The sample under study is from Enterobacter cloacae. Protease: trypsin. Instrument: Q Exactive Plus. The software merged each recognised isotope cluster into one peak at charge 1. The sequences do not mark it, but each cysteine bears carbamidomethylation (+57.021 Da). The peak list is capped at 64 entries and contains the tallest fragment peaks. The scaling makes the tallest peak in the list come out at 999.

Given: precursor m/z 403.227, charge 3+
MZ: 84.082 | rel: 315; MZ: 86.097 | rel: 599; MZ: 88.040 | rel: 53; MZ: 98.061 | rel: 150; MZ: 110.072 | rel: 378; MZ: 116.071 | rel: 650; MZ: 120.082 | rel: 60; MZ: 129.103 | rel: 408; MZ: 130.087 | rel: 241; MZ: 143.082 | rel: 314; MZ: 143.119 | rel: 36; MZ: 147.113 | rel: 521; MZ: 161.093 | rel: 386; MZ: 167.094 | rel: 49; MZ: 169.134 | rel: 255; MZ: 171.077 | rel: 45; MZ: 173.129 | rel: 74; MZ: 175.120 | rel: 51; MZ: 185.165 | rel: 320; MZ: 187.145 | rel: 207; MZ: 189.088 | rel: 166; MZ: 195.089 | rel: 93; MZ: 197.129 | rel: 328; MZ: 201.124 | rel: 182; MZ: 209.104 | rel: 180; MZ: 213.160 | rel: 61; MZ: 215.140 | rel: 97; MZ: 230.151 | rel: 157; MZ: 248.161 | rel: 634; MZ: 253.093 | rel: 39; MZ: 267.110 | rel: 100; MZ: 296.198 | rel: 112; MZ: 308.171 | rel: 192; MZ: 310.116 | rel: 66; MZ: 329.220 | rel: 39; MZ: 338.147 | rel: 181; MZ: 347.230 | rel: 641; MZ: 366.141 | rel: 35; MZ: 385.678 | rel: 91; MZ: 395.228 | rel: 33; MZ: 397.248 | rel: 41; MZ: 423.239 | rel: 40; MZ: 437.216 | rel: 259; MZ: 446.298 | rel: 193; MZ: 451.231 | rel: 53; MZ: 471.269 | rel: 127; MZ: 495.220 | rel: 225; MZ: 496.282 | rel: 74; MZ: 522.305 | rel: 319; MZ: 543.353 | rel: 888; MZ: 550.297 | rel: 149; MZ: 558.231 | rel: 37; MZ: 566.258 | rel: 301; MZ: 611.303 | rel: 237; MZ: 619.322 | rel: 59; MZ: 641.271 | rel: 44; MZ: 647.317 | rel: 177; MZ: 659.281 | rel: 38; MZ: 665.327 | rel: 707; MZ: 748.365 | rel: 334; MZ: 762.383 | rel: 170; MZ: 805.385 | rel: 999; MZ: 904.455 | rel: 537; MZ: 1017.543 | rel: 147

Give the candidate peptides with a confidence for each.
VAHELDPVVTK
Confidence: 99%

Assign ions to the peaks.
imm. K-NH3 (84.082) | imm. L/I (86.097) | imm. D (88.040) | imm. H (110.072) | y2-NH3++ (116.071) | y1-H2O (129.103) | y1-NH3 (130.087) | a2 (143.119) | y1 (147.113) | internal-PV-CO (169.134) | internal-VT-CO (173.129) | internal-PV (197.129) | internal-VT (201.124) | internal-AH (209.104) | y4-NH3++ (215.140) | y2-H2O (230.151) | y2 (248.161) | internal-HE (267.110) | internal-PVV (296.198) | b3 (308.171) | y3-H2O (329.220) | internal-AHE (338.147) | y3 (347.230) | internal-PVVT (397.248) | b4 (437.216) | y4 (446.298) | internal-AHEL (451.231) | internal-HELD (495.220) | a5 (522.305) | y5 (543.353) | b5 (550.297) | b6-H2O (647.317) | b6 (665.327) | b7 (762.383)

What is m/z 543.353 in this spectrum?
m/z 543.353 represents y5, namely the last 5 residues (PVVTK), charge 1+.